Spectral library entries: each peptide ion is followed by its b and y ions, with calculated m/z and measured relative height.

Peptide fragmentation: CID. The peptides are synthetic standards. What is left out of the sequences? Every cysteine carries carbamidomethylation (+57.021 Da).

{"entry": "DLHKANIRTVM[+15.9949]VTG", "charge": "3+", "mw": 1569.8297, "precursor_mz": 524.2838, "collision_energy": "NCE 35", "peak_list": {"177.087": [6, "y2"],"229.118": [1, "b2"],"276.155": [1, "y3"],"283.158": [1, "b5^2"],"340.180": [1, "b6^2"],"366.177": [1, "b3"],"390.208": [1, "y7^2"],"396.722": [1, "b7^2"],"423.191": [2, "y4"],"474.772": [2, "b8^2"],"503.771": [5, "y9^2"],"525.296": [1, "b9^2"],"539.290": [1, "y10^2"],"565.309": [1, "b5"],"574.830": [2, "b10^2"],"603.337": [1, "y11^2"],"623.307": [1, "y6"],"648.348": [23, "b11^2"],"671.867": [3, "y12^2"],"679.352": [55, "b6"],"697.882": [100, "b12^2"],"728.409": [1, "y13^2"],"748.406": [9, "b13^2"],"779.408": [1, "y7"],"792.436": [1, "b7"],"892.492": [1, "y8"],"948.537": [1, "b8"],"1006.535": [1, "y9"],"1049.585": [1, "b9"],"1077.572": [1, "y10"],"1148.653": [1, "b10"]}}

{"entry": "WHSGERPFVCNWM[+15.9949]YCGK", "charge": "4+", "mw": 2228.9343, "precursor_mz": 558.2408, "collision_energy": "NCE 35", "peak_list": {"204.134": [4, "y2"],"264.118": [4, "y4^2"],"284.137": [2, "b7^3"],"299.124": [1, "b5^2"],"324.146": [12, "b2"],"333.159": [1, "b8^3"],"337.635": [7, "y5^2"],"364.165": [9, "y3"],"366.182": [3, "b9^3"],"377.175": [7, "b6^2"],"411.178": [2, "b3"],"419.526": [2, "b10^3"],"430.675": [29, "y6^2"],"457.540": [5, "b11^3"],"468.199": [1, "b4"],"499.236": [7, "b8^2"],"527.228": [73, "y4"],"545.241": [43, "y12^3"],"548.770": [11, "b9^2"],"568.578": [23, "b13^3"],"588.255": [1, "y13^3"],"597.242": [1, "b5"],"617.246": [6, "y9^2"],"622.933": [7, "b14^3"],"628.785": [11, "b10^2"],"636.273": [5, "y15^3"],"674.264": [62, "y5"],"676.276": [30, "b15^3"],"681.959": [1, "y16^3"],"685.807": [100, "b11^2"],"690.780": [3, "y10^2"],"695.284": [7, "b16^3"],"739.307": [3, "y11^2"],"753.343": [1, "b6"],"778.846": [34, "b12^2"],"817.357": [1, "y12^2"],"850.395": [1, "b7"],"852.364": [14, "b13^2"],"860.343": [7, "y6"],"881.879": [1, "y13^2"],"910.389": [1, "y14^2"],"933.896": [1, "b14^2"],"974.386": [2, "y7"],"1042.422": [1, "b16^2"],"1096.532": [1, "b9"],"1134.417": [1, "y8"],"1233.485": [1, "y9"]}}

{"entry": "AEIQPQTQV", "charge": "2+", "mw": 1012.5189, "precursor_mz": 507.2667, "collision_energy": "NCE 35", "peak_list": {"201.087": [3, "b2"],"246.145": [2, "y2"],"314.171": [9, "b3"],"347.193": [5, "y3"],"442.230": [60, "b4"],"475.251": [2, "y4"],"539.282": [1, "b5"],"572.304": [100, "y5"],"667.341": [6, "b6"],"700.362": [3, "y6"],"768.389": [3, "b7"],"813.446": [1, "y7"],"896.447": [5, "b8"]}}

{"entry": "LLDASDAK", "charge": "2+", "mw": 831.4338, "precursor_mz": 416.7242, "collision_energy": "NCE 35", "peak_list": {"147.113": [7, "y1"],"218.150": [5, "y2"],"227.175": [32, "b2"],"246.127": [8, "y5^2"],"333.177": [3, "y3"],"342.202": [7, "b3"],"360.182": [10, "y7^2"],"413.239": [1, "b4"],"491.246": [7, "y5"],"500.271": [3, "b5"],"606.273": [100, "y6"],"615.298": [6, "b6"],"686.336": [5, "b7"],"719.357": [13, "y7"]}}

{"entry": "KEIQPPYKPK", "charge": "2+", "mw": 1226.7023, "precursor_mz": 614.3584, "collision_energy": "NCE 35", "peak_list": {"244.166": [16, "y2"],"258.145": [4, "b2"],"365.218": [1, "y6^2"],"371.229": [7, "b3"],"372.261": [4, "y3"],"429.248": [2, "y7^2"],"492.779": [3, "b8^2"],"499.287": [14, "b4"],"550.311": [16, "y9^2"],"596.340": [49, "b5"],"632.377": [7, "y5"],"693.393": [2, "b6"],"729.429": [100, "y6"],"856.456": [8, "b7"],"857.488": [19, "y7"],"970.572": [14, "y8"],"984.551": [37, "b8"],"1081.604": [6, "b9"],"1099.615": [20, "y9"]}}

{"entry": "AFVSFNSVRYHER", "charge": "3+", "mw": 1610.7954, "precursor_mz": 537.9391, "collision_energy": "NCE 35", "peak_list": {"152.584": [1, "y2^2"],"175.119": [1, "y1"],"219.113": [13, "b2"],"221.114": [1, "y3^2"],"302.646": [1, "y4^2"],"304.162": [1, "y2"],"318.181": [4, "b3"],"380.696": [1, "y5^2"],"405.213": [2, "b4"],"430.230": [1, "y6^2"],"441.220": [1, "y3"],"473.746": [2, "y7^2"],"504.767": [1, "b9^2"],"530.768": [6, "y8^2"],"552.282": [1, "b5"],"586.298": [1, "b10^2"],"604.284": [9, "y4"],"604.302": [9, "y9^2"],"647.818": [35, "y10^2"],"654.828": [1, "b11^2"],"666.325": [1, "b6"],"697.352": [100, "y11^2"],"719.349": [1, "b12^2"],"753.357": [1, "b7"],"760.385": [1, "y5"],"770.886": [2, "y12^2"],"852.425": [1, "b8"],"859.453": [1, "y6"],"946.485": [1, "y7"]}}

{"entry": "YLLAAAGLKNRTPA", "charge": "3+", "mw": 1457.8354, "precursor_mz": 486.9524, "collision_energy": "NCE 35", "peak_list": {"187.108": [1, "y2"],"277.155": [8, "b2"],"288.155": [1, "y3"],"390.239": [2, "b3"],"400.243": [1, "y7^2"],"428.754": [1, "y8^2"],"444.257": [1, "y4"],"451.279": [1, "b9^2"],"461.276": [2, "b4"],"464.272": [2, "y9^2"],"499.791": [3, "y10^2"],"508.300": [1, "b10^2"],"532.313": [1, "b5"],"535.309": [8, "y11^2"],"558.299": [1, "y5"],"586.351": [1, "b11^2"],"591.851": [100, "y12^2"],"603.350": [1, "b6"],"636.875": [3, "b12^2"],"648.393": [6, "y13^2"],"660.372": [1, "b7"],"685.401": [1, "b13^2"],"686.394": [1, "y6"],"773.456": [1, "b8"],"799.478": [1, "y7"],"856.500": [1, "y8"],"901.551": [1, "b9"],"927.537": [1, "y9"],"998.574": [1, "y10"]}}

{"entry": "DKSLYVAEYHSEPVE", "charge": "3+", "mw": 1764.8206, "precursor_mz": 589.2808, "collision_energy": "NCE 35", "peak_list": {"244.129": [1, "b2"],"247.129": [1, "y2"],"304.158": [1, "b5^2"],"344.182": [8, "y3"],"349.161": [1, "y6^2"],"353.692": [1, "b6^2"],"389.211": [1, "b7^2"],"430.693": [1, "y7^2"],"444.245": [1, "b4"],"453.732": [1, "b8^2"],"473.224": [1, "y4"],"495.214": [1, "y8^2"],"535.264": [1, "b9^2"],"560.256": [1, "y5"],"580.267": [5, "y10^2"],"603.793": [1, "b10^2"],"607.309": [1, "b5"],"647.309": [1, "b11^2"],"661.799": [1, "y11^2"],"697.315": [1, "y6"],"706.377": [1, "b6"],"711.830": [37, "b12^2"],"718.341": [1, "y12^2"],"760.357": [6, "b13^2"],"761.857": [1, "y13^2"],"777.414": [1, "b7"],"809.891": [100, "b14^2"],"825.904": [1, "y14^2"],"860.378": [1, "y7"],"906.457": [1, "b8"],"989.421": [1, "y8"],"1060.458": [1, "y9"],"1159.527": [1, "y10"],"1422.654": [1, "b12"]}}

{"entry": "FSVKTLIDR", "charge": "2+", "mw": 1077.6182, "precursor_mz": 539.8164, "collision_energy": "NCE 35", "peak_list": {"175.119": [14, "y1"],"231.639": [1, "b4^2"],"235.108": [6, "b2"],"258.661": [1, "y4^2"],"282.163": [1, "b5^2"],"290.146": [4, "y2"],"309.184": [1, "y5^2"],"334.176": [2, "b3"],"373.232": [10, "y6^2"],"395.247": [1, "b7^2"],"403.230": [12, "y3"],"422.766": [20, "y7^2"],"452.761": [1, "b8^2"],"462.271": [8, "b4"],"466.282": [25, "y8^2"],"516.314": [27, "y4"],"563.319": [8, "b5"],"617.362": [100, "y5"],"676.403": [6, "b6"],"745.457": [49, "y6"],"789.487": [4, "b7"],"844.525": [15, "y7"],"904.514": [17, "b8"],"931.557": [2, "y8"]}}